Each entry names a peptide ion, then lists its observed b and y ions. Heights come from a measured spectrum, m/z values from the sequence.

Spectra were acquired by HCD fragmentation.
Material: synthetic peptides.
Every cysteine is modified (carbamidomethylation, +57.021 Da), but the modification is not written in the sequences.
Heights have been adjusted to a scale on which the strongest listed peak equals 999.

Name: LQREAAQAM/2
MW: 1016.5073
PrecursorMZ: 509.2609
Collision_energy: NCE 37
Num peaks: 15
150.058 999 y(1)
221.095 389 y(2)
242.150 79 b(2)
264.150 15 b(4)(2+)
299.669 38 b(5)(2+)
335.188 69 b(6)(2+)
398.251 119 b(3)
399.217 40 b(7)(2+)
434.735 18 b(8)(2+)
527.294 140 b(4)
598.331 380 b(5)
669.368 890 b(6)
776.372 123 y(7)
797.426 850 b(7)
868.464 150 b(8)

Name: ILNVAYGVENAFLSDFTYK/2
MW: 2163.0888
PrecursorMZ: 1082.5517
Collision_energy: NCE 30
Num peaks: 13
227.175 455 b(2)
310.176 124 y(2)
341.218 999 b(3)
440.287 299 b(4)
511.324 233 b(5)
558.292 187 y(4)
760.351 530 y(6)
873.435 275 y(7)
1020.504 298 y(8)
1205.584 196 y(10)
1334.626 410 y(11)
1490.716 666 y(13)
1653.780 480 y(14)

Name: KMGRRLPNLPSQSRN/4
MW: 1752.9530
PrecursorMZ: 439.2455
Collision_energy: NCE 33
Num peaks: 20
133.061 571 y(1)
188.601 9 y(3)(2+)
252.630 14 y(4)(2+)
289.162 48 y(2)
318.520 87 b(8)(3+)
344.672 133 y(6)(2+)
356.215 132 b(9)(3+)
376.194 497 y(3)
388.566 52 b(10)(3+)
417.577 75 b(11)(3+)
427.906 32 y(11)(3+)
460.263 141 b(12)(3+)
477.277 999 b(8)(2+)
504.252 476 y(4)
533.819 626 b(9)(2+)
542.627 37 y(14)(3+)
591.284 305 y(5)
625.861 104 b(11)(2+)
688.337 138 y(6)
811.457 20 b(14)(2+)

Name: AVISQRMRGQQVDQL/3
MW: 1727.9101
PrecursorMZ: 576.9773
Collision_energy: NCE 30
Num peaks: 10
132.102 167 y(1)
171.113 108 b(2)
260.160 27 y(2)
564.309 34 b(10)(2+)
628.338 283 b(11)(2+)
677.872 311 b(12)(2+)
723.368 78 y(12)(2+)
735.386 999 b(13)(2+)
779.910 186 y(13)(2+)
799.415 494 b(14)(2+)

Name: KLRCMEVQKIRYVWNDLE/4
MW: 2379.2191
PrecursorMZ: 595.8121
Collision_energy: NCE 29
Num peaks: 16
148.060 425 y(1)
242.186 11 b(2)
261.145 60 y(2)
409.704 11 b(6)(2+)
459.238 31 b(7)(2+)
523.268 41 b(8)(2+)
568.985 36 b(13)(3+)
587.315 63 b(9)(2+)
631.011 64 b(14)(3+)
669.026 87 b(15)(3+)
707.368 999 b(16)(3+)
745.063 61 b(17)(3+)
818.401 19 b(6)
852.974 65 b(13)(2+)
946.013 15 b(14)(2+)
1060.548 135 b(16)(2+)

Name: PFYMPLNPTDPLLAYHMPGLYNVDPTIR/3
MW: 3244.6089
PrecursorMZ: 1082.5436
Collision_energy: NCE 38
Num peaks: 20
175.119 87 y(1)
245.128 699 b(2)
288.203 15 y(2)
408.192 485 b(3)
486.303 999 y(4)
539.232 38 b(4)
601.330 15 y(5)
636.285 10 b(5)
749.369 18 b(6)
814.442 27 y(7)
863.412 25 b(7)
977.505 22 y(8)
1035.546 32 y(18)(2+)
1147.611 25 y(10)
1176.539 16 b(10)
1244.663 330 y(11)
1375.704 80 y(12)
1512.763 71 y(13)
1675.826 26 y(14)
1746.863 34 y(15)

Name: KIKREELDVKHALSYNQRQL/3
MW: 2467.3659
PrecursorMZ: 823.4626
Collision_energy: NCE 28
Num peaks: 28
416.262 33 y(3)
506.793 65 b(8)(2+)
544.320 41 y(4)
556.327 151 b(9)(2+)
615.323 999 y(10)(2+)
620.375 326 b(10)(2+)
658.363 101 y(5)
679.370 114 y(11)(2+)
688.904 192 b(11)(2+)
724.423 850 b(12)(2+)
728.905 630 y(12)(2+)
780.965 571 b(13)(2+)
784.468 58 b(6)
786.418 75 y(13)(2+)
821.426 185 y(6)
824.481 181 b(14)(2+)
842.960 51 y(14)(2+)
897.552 56 b(7)
906.012 73 b(15)(2+)
908.458 471 y(7)
963.034 41 b(16)(2+)
1012.579 535 b(8)
1021.543 523 y(8)
1027.063 48 b(17)(2+)
1092.580 590 y(9)
1111.647 146 b(9)
1229.639 196 y(10)
1239.742 327 b(10)

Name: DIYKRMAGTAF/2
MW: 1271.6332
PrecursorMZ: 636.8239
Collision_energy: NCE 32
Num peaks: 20
166.086 999 y(1)
229.118 426 b(2)
237.123 302 y(2)
377.189 32 y(7)(2+)
392.182 59 b(3)
439.731 33 b(7)(2+)
441.237 34 y(8)(2+)
518.766 120 b(9)(2+)
522.768 411 y(9)(2+)
554.284 211 b(10)(2+)
579.310 170 y(10)(2+)
597.270 38 y(6)
676.378 54 b(5)
753.371 259 y(7)
878.455 150 b(7)
881.466 351 y(8)
935.477 113 b(8)
1036.524 82 b(9)
1044.530 426 y(9)
1107.562 160 b(10)

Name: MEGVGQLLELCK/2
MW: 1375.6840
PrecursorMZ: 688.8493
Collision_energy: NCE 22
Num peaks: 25
147.113 87 y(1)
261.090 400 b(2)
307.143 165 y(2)
318.112 238 b(3)
417.180 331 b(4)
420.228 163 y(3)
474.202 44 b(5)
480.763 21 y(8)(2+)
530.297 8 y(9)(2+)
549.270 260 y(4)
558.808 218 y(10)(2+)
602.260 56 b(6)
623.329 141 y(11)(2+)
662.354 253 y(5)
715.344 96 b(7)
775.438 217 y(6)
828.428 104 b(8)
903.497 132 y(7)
957.471 78 b(9)
960.518 999 y(8)
1059.587 89 y(9)
1070.555 59 b(10)
1116.608 577 y(10)
1230.586 61 b(11)
1245.651 62 y(11)

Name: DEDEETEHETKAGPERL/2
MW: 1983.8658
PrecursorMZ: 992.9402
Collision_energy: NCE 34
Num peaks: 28
245.077 682 b(2)
288.203 280 y(2)
360.104 519 b(3)
489.146 322 b(4)
514.298 313 y(4)
569.304 507 y(10)(2+)
571.320 918 y(5)
618.189 252 b(5)
633.826 116 y(11)(2+)
642.357 916 y(6)
684.349 465 y(12)(2+)
719.237 165 b(6)
748.871 300 y(13)(2+)
770.452 506 y(7)
813.392 598 y(14)(2+)
848.279 128 b(7)
870.905 305 y(15)(2+)
871.500 999 y(8)
927.393 196 b(16)(2+)
935.427 338 y(16)(2+)
985.338 275 b(8)
1000.542 907 y(9)
1114.381 264 b(9)
1137.601 844 y(10)
1215.428 113 b(10)
1266.644 216 y(11)
1343.523 121 b(11)
1367.691 264 y(12)

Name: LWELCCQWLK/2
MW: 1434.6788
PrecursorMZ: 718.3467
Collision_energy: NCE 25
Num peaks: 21
147.113 124 y(1)
260.197 85 y(2)
300.171 680 b(2)
429.213 342 b(3)
446.276 81 y(3)
447.702 15 y(6)(2+)
504.244 17 y(7)(2+)
542.297 65 b(4)
568.765 31 y(8)(2+)
574.335 41 y(4)
661.805 264 y(9)(2+)
702.328 23 b(5)
734.365 153 y(5)
862.359 9 b(6)
894.396 422 y(6)
990.417 40 b(7)
1007.480 530 y(7)
1136.523 999 y(8)
1176.496 46 b(8)
1289.581 39 b(9)
1322.602 42 y(9)

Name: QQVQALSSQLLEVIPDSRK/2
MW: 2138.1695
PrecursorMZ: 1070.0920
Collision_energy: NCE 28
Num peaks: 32
257.124 100 b(2)
356.193 75 b(3)
390.246 299 y(3)
484.251 43 b(4)
505.273 13 y(4)
555.289 72 b(5)
602.326 999 y(5)
668.373 57 b(6)
715.410 324 y(6)
755.405 14 b(7)
814.478 130 y(7)
828.470 14 y(15)(2+)
892.499 71 y(16)(2+)
942.033 145 y(17)(2+)
943.521 173 y(8)
970.495 37 b(9)
997.039 51 b(18)(2+)
1006.063 18 y(18)(2+)
1056.605 136 y(9)
1083.579 61 b(10)
1169.689 102 y(10)
1196.663 52 b(11)
1297.747 48 y(11)
1325.706 63 b(12)
1384.779 104 y(12)
1424.774 106 b(13)
1471.812 172 y(13)
1537.858 91 b(14)
1584.896 49 y(14)
1655.933 40 y(15)
1783.991 35 y(16)
1883.060 12 y(17)